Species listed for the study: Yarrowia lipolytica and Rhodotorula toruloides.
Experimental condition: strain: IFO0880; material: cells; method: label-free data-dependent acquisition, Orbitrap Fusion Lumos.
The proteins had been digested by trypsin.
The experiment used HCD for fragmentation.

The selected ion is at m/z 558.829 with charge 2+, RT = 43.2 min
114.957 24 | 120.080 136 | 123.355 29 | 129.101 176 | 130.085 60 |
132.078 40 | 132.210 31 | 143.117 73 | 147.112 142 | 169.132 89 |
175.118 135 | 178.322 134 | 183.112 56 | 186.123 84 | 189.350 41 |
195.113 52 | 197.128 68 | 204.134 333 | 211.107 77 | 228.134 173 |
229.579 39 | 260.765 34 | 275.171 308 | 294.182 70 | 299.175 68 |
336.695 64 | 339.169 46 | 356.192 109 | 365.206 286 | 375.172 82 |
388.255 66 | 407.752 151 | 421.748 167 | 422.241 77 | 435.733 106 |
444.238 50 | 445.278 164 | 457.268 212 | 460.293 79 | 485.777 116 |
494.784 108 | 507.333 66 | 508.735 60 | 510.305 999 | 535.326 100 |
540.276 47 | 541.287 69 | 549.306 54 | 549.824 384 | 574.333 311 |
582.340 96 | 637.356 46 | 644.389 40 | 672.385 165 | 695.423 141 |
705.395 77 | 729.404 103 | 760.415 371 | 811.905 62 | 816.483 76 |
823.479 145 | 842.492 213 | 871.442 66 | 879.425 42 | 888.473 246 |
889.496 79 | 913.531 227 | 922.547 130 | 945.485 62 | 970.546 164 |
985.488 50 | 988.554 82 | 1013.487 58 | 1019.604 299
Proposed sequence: PPVQLHGLAGK (confident, 99%)
Formula: C51H85N15O13 | Explained intensity: 63% | Cleavages seen: 10 of 10 | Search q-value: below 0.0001 | Precursor neutral mass: 1115.643 Da | Specificity: one end was not made by the enzyme | Order taken from the database: none
Fragment matches: y_1-H2O (129.101), y_1-NH3 (130.085), y_1 (147.112), PV-CO internal (169.132), y_2-H2O (186.123), b_2 (195.113), PV internal (197.128), y_2 (204.134), VQ internal (228.134), y_3 (275.171), b_3 (294.182), b_6^2 (336.695), b_7^2 (365.206), y_4 (388.255), b_8^2 (421.748), b_4 (422.241), y_5 (445.278), b_9^2 (457.268), b_10^2 (485.777), a_5 (507.333), y_10^2 (510.305), b_5 (535.326), precursor-H2O^2 (549.824), y_6 (582.340), a_6 (644.389), b_6 (672.385), y_7 (695.423), b_7 (729.404), y_8 (823.479), b_8 (842.492), b_9 (913.531), y_9 (922.547), b_10 (970.546), y_10 (1019.604)